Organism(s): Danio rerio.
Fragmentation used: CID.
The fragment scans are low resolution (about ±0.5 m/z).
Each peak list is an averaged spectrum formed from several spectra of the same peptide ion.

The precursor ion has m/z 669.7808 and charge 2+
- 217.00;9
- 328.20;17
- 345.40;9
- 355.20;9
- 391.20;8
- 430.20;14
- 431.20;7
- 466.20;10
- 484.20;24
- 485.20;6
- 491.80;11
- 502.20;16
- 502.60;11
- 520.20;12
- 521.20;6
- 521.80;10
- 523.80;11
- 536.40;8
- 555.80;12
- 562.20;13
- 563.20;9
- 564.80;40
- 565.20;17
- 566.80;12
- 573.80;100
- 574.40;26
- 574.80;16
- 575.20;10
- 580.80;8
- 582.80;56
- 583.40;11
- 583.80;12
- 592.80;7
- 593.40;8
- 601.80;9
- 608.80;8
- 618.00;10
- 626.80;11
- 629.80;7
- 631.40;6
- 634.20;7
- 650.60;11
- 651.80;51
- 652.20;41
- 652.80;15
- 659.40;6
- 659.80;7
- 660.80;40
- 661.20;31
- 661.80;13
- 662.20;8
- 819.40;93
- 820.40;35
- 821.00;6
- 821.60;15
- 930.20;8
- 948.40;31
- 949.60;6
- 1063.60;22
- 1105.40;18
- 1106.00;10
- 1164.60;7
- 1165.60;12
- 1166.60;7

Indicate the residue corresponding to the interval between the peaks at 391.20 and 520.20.
Gap of 129.00 observed, consistent with residue mass 129.04 for glutamate (E).

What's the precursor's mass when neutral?
1337.547 Da, the result of (m/z minus 1.00728) times 2.

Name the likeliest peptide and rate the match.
{"SSTDEPETEESK": "very strong"}

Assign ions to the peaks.
573.80 y10-H2O^2+ | 819.40 y7 | 582.80 y10^2+ | 660.80 parent-H2O^2+ | 820.40 y7 iso1 | 948.40 y8 | 1063.60 y9 | 1105.40 b10 | 502.20 b5-H2O | 520.20 b5 | 593.40 y5 | 391.20 b4 | 949.60 y8 iso1

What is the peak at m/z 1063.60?
That peak, m/z 1063.60, is y9: the last 9 residues (DEPETEESK), charge 1+.

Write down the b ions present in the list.
b4, b5 and b10.

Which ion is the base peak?
That peak, m/z 573.80, is y10-H2O^2+: the last 10 residues (TDEPETEESK), charge 2+ after loss of water.